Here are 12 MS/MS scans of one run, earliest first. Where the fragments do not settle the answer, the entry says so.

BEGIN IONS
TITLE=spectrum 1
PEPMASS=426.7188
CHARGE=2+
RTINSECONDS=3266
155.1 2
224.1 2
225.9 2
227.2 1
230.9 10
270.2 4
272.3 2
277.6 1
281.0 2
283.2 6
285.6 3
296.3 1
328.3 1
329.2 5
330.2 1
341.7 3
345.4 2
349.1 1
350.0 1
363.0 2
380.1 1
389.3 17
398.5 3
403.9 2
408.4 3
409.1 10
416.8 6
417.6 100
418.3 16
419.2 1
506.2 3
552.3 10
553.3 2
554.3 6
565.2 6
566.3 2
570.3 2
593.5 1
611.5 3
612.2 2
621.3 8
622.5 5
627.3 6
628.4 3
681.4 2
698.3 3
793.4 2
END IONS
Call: GPAGP(+15.99)QGPR
Match confidence: 35%
Alternative assignments: GPAGPQGP(+15.99)R (35%)
The site of the modification is ambiguous.
Ions assigned (top candidate): {"b(4)": 283.2, "y(5) 2+": 285.6, "y(3)": 329.2, "p-H2O 2+": 417.6, "b(6)-H2O": 506.2, "y(5)-H2O": 552.3, "y(5)": 570.3, "y(6)": 627.3, "y(6) isotope": 628.4, "y(7)": 698.3}

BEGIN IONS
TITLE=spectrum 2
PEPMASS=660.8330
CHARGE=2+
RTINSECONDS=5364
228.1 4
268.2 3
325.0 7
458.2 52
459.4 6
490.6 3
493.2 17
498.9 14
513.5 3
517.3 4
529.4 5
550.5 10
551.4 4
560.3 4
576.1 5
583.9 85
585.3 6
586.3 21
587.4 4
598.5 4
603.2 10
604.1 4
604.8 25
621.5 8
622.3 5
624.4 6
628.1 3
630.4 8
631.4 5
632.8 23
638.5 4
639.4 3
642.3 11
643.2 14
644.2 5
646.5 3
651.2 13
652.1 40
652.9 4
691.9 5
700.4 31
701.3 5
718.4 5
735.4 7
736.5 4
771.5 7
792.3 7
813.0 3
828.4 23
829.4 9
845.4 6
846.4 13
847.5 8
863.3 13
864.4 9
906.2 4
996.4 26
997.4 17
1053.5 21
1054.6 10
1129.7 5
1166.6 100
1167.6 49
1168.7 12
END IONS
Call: GPP(+15.99)GPAGANGAP(+15.99)GLR
Match confidence: 75%
Ions assigned: {"b(3)": 268.2, "b(4)": 325.0, "y(4)": 458.2, "b(6)": 493.2, "y(11) 2+": 498.9, "y(5)": 529.4, "y(13) 2+": 583.9, "y(6)": 586.3, "y(6) isotope": 587.4, "b(8)-H2O": 603.2, "b(8)-H2O isotope": 604.1, "y(14) 2+": 632.8, "p-H2O 2+": 652.1, "y(7)": 700.4, "y(7) isotope": 701.3, "b(9)-NH3": 718.4, "b(9)": 735.4, "b(9) isotope": 736.5, "y(8)": 771.5, "b(10)": 792.3, "y(9)": 828.4, "y(9) isotope": 829.4, "b(11)-H2O": 845.4, "b(11)-NH3": 846.4, "b(11)-NH3 isotope": 847.5, "b(11)": 863.3, "b(11) isotope": 864.4, "y(11)": 996.4, "y(11) isotope": 997.4, "y(12)": 1053.5, "y(12) isotope": 1054.6, "y(13)": 1166.6, "y(13) isotope": 1167.6}

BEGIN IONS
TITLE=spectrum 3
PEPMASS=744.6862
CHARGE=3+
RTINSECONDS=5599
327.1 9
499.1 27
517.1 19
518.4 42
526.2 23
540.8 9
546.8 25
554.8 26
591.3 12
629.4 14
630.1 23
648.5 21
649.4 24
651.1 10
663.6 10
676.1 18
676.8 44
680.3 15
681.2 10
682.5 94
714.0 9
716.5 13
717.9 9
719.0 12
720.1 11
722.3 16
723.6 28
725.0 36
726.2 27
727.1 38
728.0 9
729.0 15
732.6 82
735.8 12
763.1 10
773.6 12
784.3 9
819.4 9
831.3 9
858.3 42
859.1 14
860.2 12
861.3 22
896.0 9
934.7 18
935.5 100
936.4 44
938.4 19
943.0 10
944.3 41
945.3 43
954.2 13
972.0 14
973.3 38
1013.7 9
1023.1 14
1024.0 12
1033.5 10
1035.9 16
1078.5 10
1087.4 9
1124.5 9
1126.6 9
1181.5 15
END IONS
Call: GETGPAGRP(+15.99)GEVGPP(+15.99)GPP(+15.99)GP(+15.99)AGEK
Match confidence: 60%
Alternative assignments: GETGPAGRP(+15.99)GEVGP(+15.99)PGPP(+15.99)GP(+15.99)AGEK (5%)
The site of the modification is ambiguous.
Ions assigned (top candidate): {"b(4)-H2O": 327.1, "y(5)": 517.1, "y(12) 2+": 554.8, "b(13) 2+": 591.3, "b(16) 2+": 725.0, "b(8)": 726.2, "b(17) 2+": 773.6, "y(8)": 784.3, "b(19) 2+": 858.3, "y(19) 2+": 896.0, "y(20) 2+": 944.3, "y(21) 2+": 973.3, "y(11)-H2O": 1033.5, "b(12)": 1124.5, "b(13)": 1181.5}

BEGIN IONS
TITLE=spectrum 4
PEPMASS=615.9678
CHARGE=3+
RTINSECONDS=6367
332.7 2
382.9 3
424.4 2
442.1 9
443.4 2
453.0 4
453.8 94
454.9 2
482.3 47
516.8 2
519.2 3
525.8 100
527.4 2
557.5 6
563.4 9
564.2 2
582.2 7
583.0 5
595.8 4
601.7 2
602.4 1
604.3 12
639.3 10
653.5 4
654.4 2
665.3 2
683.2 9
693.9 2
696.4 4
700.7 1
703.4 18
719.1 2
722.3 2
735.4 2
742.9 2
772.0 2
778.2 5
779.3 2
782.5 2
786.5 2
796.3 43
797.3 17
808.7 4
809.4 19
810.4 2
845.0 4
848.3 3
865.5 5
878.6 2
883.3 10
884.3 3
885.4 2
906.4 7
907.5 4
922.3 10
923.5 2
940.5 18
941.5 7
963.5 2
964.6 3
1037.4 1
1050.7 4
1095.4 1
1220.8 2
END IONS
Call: TGP(+15.99)P(+15.99)GPSGISGPP(+15.99)GPP(+15.99)GPAGK
Match confidence: 50%
Alternative assignments: TGPP(+15.99)GP(+15.99)SGISGPP(+15.99)GPP(+15.99)GPAGK (15%)
The site of the modification is ambiguous.
Ions assigned (top candidate): {"b(5)": 442.1, "y(10) 2+": 453.8, "y(11) 2+": 482.3, "b(12) 2+": 519.2, "y(12) 2+": 525.8, "y(13) 2+": 582.2, "b(14) 2+": 604.3, "y(7)": 639.3, "b(8)-H2O": 665.3, "b(8)": 683.2, "y(8)": 696.4, "y(17)-H2O 2+": 722.3, "b(9)": 796.3, "b(9) isotope": 797.3, "y(9)": 809.4, "y(9) isotope": 810.4, "b(10)": 883.3, "b(10) isotope": 884.3, "y(10)": 906.4, "y(10) isotope": 907.5, "b(11)-H2O": 922.3, "b(11)-H2O isotope": 923.5, "b(11)": 940.5, "b(11) isotope": 941.5, "y(11)": 963.5, "b(12)": 1037.4}

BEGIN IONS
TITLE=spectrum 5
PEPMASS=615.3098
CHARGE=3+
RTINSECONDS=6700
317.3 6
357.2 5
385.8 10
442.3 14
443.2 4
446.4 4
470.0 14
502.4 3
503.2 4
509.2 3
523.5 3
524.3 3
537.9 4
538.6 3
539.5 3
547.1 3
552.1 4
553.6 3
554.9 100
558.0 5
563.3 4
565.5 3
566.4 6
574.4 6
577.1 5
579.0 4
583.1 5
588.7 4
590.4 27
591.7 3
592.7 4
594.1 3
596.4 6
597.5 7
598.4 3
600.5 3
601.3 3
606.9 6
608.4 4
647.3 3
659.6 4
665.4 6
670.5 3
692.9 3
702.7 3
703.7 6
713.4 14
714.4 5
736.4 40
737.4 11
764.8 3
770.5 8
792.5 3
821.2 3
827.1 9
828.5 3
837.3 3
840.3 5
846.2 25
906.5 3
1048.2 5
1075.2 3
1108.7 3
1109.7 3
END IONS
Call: VGP(+15.99)P(+15.99)GPAGAP(+15.99)GPAGPLGEP(+15.99)GK
Match confidence: 30%
Alternative assignments: VGPP(+15.99)GP(+15.99)AGAP(+15.99)GPAGPLGEP(+15.99)GK (10%)
The site of the modification is ambiguous.
Ions assigned (top candidate): {"y(3)": 317.3, "y(8) 2+": 385.8, "y(4)": 446.4, "y(10) 2+": 470.0, "y(12) 2+": 554.9, "y(13) 2+ or b(7)-H2O": 590.4, "b(7)": 608.4, "b(8)-H2O": 647.3, "b(8)": 665.4, "y(7)": 713.4, "y(7) isotope": 714.4, "b(9)": 736.4, "b(9) isotope": 737.4, "y(8)": 770.5, "b(11)": 906.5, "y(12)": 1108.7, "y(12) isotope": 1109.7}

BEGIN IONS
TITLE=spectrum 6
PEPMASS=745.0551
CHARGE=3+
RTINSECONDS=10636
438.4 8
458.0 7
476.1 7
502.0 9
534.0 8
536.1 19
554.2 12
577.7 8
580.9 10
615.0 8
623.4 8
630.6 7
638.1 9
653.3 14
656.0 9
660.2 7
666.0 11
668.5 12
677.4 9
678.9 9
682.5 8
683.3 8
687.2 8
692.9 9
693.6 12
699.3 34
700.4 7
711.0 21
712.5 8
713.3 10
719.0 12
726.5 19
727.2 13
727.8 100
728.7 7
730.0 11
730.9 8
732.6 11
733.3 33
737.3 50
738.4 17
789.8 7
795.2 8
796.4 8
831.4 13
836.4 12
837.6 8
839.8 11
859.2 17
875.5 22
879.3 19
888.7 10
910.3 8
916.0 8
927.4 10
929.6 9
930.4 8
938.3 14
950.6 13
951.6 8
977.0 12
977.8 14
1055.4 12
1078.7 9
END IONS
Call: LAGQLANQMQVQNVNFTLSR picked at isotope +1
Match confidence: 99%
Formula: C95H158N30O30S
Theoretical neutral mass: 2231.1481 Da
Backbone bonds with an ion: 12 of 19
Residues whose order the peaks leave open: L1-L5, F16-T17, L18-R20
Ions assigned: {"b(6)": 554.2, "b(11) 2+": 577.7, "y(5)": 623.4, "y(11) 2+": 653.3, "b(7)": 668.5, "b(13) 2+": 699.3, "y(12) 2+": 719.0, "y(6)": 737.3, "y(6) isotope": 738.4, "y(7)": 836.4, "y(14) 2+": 839.8, "y(15) 2+": 875.5, "b(9)-NH3": 910.3, "b(9)": 927.4, "b(17) 2+": 929.6, "y(8)": 950.6, "y(8) isotope": 951.6, "b(10)": 1055.4}

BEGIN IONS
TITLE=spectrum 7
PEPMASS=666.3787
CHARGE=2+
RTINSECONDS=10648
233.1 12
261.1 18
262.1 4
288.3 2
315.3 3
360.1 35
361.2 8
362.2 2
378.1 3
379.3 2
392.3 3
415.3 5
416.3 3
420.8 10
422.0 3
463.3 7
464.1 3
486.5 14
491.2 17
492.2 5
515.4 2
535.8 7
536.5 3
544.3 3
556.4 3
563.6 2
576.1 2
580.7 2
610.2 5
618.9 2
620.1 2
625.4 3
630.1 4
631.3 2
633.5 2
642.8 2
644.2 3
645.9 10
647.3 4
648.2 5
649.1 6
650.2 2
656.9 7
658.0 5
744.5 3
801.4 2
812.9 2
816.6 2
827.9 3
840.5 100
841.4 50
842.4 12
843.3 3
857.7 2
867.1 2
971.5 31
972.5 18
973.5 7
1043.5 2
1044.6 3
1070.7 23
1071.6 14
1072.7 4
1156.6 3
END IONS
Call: IFVMPVEQVIR picked at isotope +1
Match confidence: 99%
Formula: C62H103N15O15S
Theoretical neutral mass: 1329.7479 Da
Backbone bonds with an ion: 6 of 10
Residues whose order the peaks leave open: I1-F2, P5-E7, Q8-V9
Ions assigned: {"a(2)": 233.1, "b(2)": 261.1, "b(3)": 360.1, "b(3) isotope": 361.2, "y(7) 2+": 420.8, "a(4)": 463.3, "y(8) 2+": 486.5, "b(4)": 491.2, "b(4) isotope": 492.2, "y(4)": 515.4, "y(9) 2+": 535.8, "p-H2O 2+": 656.9, "y(7)": 840.5, "y(7) isotope": 841.4, "y(8)": 971.5, "y(8) isotope": 972.5, "b(9)": 1043.5, "y(9)": 1070.7, "y(9) isotope": 1071.6, "b(10)": 1156.6}

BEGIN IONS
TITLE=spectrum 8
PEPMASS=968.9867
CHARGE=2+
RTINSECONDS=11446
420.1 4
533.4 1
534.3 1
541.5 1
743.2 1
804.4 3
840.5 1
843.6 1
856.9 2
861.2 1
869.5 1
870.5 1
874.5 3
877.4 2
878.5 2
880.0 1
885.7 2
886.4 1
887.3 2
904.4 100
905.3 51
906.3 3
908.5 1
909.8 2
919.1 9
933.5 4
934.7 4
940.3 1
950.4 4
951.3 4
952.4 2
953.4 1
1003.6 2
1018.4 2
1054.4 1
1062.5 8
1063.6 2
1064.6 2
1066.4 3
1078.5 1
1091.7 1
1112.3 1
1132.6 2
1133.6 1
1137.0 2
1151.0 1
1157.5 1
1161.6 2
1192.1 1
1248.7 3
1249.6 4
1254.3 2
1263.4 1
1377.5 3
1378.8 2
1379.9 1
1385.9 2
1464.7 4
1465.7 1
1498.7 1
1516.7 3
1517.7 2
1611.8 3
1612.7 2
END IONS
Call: VPQFSESVEEGTLISWK picked at isotope +1
Match confidence: 99%
Formula: C88H134N20O29
Theoretical neutral mass: 1934.9626 Da
Backbone bonds with an ion: 9 of 16
Residues whose order the peaks leave open: P2-Q3, S7-V8, G11-I14, S15-K17
Ions assigned: {"y(3)": 420.1, "y(7)": 804.4, "b(8)": 874.5, "y(16) 2+": 919.1, "y(8)": 933.5, "y(9)": 1062.5, "y(9) isotope": 1063.6, "y(11)": 1248.7, "y(12)": 1377.5, "y(13)": 1464.7, "y(13) isotope": 1465.7, "b(14)": 1516.7, "b(14) isotope": 1517.7, "y(14)": 1611.8, "y(14) isotope": 1612.7}

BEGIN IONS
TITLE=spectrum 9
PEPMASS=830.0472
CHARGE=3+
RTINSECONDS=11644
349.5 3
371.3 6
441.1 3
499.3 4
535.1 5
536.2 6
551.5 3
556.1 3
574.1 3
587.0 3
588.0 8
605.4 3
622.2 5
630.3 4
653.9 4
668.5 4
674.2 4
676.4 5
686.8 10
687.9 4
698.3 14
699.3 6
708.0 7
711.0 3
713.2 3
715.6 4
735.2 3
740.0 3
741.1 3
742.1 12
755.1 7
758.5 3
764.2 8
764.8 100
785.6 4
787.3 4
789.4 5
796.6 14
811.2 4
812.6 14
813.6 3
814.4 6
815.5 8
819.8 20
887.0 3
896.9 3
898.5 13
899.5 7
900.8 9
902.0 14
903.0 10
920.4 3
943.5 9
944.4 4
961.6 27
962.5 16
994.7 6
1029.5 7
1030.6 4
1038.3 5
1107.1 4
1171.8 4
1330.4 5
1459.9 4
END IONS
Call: VEGGETLFQPSGEQMSIYDAAMK
Match confidence: 90%
Formula: C107H166N26O38S2
Theoretical neutral mass: 2487.1298 Da
Backbone bonds with an ion: 5 of 22
Residues whose order the peaks leave open: V1-L7, F8-Q9, P10-Q14, S16-I17, Y18-K23
Ions assigned: {"y(6)": 698.3, "y(6) isotope": 699.3, "y(14) 2+": 764.8, "b(8)-H2O": 815.5, "y(15)-NH3 2+ or y(15)-H2O 2+": 819.8, "y(8)": 898.5, "y(8) isotope": 899.5, "y(16) 2+": 902.0, "b(9)-H2O": 943.5, "b(9)-H2O isotope": 944.4, "b(9)": 961.6, "b(9) isotope": 962.5, "y(9)": 1029.5, "y(9) isotope": 1030.6}

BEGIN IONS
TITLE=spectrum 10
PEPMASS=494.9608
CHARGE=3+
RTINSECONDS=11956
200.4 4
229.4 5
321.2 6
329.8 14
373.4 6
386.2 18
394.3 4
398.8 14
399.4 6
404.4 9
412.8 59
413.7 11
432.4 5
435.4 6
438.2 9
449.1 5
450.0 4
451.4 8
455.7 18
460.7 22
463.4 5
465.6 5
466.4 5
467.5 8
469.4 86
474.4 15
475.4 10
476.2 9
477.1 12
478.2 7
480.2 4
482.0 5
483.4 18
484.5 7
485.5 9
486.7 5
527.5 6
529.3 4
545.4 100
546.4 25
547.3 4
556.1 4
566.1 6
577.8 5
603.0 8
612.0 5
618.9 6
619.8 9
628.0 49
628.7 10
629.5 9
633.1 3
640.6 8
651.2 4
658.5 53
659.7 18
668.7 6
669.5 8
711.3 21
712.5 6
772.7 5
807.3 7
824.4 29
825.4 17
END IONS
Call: NLRPDDLLATILK picked at isotope +1
Match confidence: 99%
Formula: C66H116N18O20
Theoretical neutral mass: 1480.8613 Da
Backbone bonds with an ion: 7 of 12
Residues whose order the peaks leave open: N1-L2, R3-D6, L12-K13
Ions assigned: {"y(6) 2+": 329.8, "y(3)": 373.4, "y(7) 2+": 386.2, "b(7) 2+": 412.8, "b(4)-H2O": 463.4, "b(8) 2+": 469.4, "y(4)": 474.4, "y(5)": 545.4, "y(5) isotope": 546.4, "b(11) 2+": 612.0, "y(11) 2+": 628.0, "y(6)": 658.5, "y(6) isotope": 659.7, "b(6)": 711.3, "b(7)": 824.4, "b(7) isotope": 825.4}

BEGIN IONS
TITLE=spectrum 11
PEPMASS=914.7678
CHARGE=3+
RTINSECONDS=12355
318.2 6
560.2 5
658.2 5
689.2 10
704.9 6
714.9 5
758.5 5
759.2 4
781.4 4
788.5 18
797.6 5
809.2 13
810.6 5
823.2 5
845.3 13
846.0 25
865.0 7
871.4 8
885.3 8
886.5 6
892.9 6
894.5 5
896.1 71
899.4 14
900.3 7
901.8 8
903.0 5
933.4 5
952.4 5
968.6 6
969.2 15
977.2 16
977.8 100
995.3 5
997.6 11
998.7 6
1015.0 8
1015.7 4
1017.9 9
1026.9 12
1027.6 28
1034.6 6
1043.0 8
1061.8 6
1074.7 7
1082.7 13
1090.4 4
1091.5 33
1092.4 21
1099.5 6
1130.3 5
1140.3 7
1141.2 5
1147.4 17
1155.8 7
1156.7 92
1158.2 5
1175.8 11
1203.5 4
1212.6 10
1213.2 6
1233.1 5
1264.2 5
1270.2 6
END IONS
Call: DSDIEEVYTPFGHSDYQTIVANIK picked at isotope +1
Match confidence: 99%
Formula: C122H181N29O43
Theoretical neutral mass: 2740.2868 Da
Backbone bonds with an ion: 11 of 23
Residues whose order the peaks leave open: D1-S2, I4-E5, P10-Y16, V20-K24
Ions assigned: {"b(3)": 318.2, "b(5)": 560.2, "b(6)": 689.2, "y(7)": 758.5, "b(7)": 788.5, "y(21) 3+": 809.2, "y(15) 2+": 845.3, "y(8)": 886.5, "y(16) 2+": 896.1, "b(8)-H2O": 933.4, "y(17) 2+": 977.8, "y(18)-H2O 2+": 1017.9, "y(18) 2+": 1026.9, "b(18) 2+": 1043.0, "y(19)-H2O 2+": 1082.7, "y(19) 2+": 1091.5, "b(19) 2+": 1099.5, "b(21)-H2O 2+": 1175.8, "y(21) 2+": 1212.6, "y(22) 2+": 1270.2}

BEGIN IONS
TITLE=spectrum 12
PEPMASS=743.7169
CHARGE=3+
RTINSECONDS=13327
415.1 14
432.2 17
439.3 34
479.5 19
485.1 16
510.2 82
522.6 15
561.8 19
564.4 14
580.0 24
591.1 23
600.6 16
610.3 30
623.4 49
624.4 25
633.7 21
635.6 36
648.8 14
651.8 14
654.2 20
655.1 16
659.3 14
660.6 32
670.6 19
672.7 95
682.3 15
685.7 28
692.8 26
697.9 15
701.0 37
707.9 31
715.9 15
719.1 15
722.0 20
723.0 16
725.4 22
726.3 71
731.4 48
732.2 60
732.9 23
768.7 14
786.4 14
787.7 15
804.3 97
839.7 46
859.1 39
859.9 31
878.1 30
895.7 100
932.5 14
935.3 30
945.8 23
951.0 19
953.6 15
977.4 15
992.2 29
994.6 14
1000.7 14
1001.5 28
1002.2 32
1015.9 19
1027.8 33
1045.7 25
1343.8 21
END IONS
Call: VQLDAFNAGQIDAVYLAYTR picked at isotope +1
Match confidence: 85%
Formula: C101H154N26O31
Theoretical neutral mass: 2227.1273 Da
Backbone bonds with an ion: 9 of 19
Residues whose order the peaks leave open: V1-Q2, L3-A8, G9-A13
Ions assigned: {"y(3)": 439.3, "y(4)": 510.2, "y(5)": 623.4, "y(5) isotope": 624.4, "b(13) 2+": 672.7, "y(12) 2+": 685.7, "b(14) 2+": 722.0, "y(6)": 786.4, "b(17) 2+": 895.7, "b(18) 2+": 977.4, "y(18) 2+": 1001.5, "b(19) 2+": 1027.8, "b(13)": 1343.8}

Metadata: Conditions of this sample: organism: Homo sapiens; material: decellularized breast tissue extracellular matrix; method: nanoLC-MS/MS, LTQ-Orbitrap Elite. Digest: trypsin. Method used for fragmentation: CID. Expect fragment mass errors of up to 0.5 m/z.